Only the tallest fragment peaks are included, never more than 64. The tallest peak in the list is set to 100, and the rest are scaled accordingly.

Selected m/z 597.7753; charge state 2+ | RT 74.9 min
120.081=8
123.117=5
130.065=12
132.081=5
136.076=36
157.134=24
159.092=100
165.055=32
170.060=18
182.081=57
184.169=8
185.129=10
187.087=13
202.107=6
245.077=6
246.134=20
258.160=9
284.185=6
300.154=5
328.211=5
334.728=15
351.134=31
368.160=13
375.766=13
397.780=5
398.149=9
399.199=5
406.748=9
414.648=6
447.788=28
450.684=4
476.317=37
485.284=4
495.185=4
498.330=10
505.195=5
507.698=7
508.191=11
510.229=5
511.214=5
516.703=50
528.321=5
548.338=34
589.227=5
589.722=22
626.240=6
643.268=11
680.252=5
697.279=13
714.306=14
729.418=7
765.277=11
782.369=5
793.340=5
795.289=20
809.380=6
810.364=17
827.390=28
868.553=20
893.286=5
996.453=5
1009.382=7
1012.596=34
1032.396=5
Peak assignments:
182.081,y1
368.160,y2
185.129,b2
300.154,b3
714.306,b7
827.390,b8
697.279,b7-NH3
809.380,b8-H2O
810.364,b8-NH3
157.134,a2
399.199,internal-NGNL
136.076,immonium Y
159.092,immonium W
Top candidate: ALDENGNLWY (confident, 99%)
Formula: C54H75N13O18
Precursor mass error: +0.6 ppm
Cleavages seen: 5 of 9
Observed mass: 1193.536 Da
Order not fixed by the main ion series: A1-L2, E4-N7

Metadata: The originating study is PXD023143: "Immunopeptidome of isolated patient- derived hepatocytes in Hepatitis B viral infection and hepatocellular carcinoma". Sample organism: Homo sapiens. Sample details: extract: HLA-I bound peptides (immunoprecipitation). A protease was not used on the sample before the peptides were measured. Tandem mass spectra were obtained on Orbitrap Fusion Lumos by means of HCD fragmentation.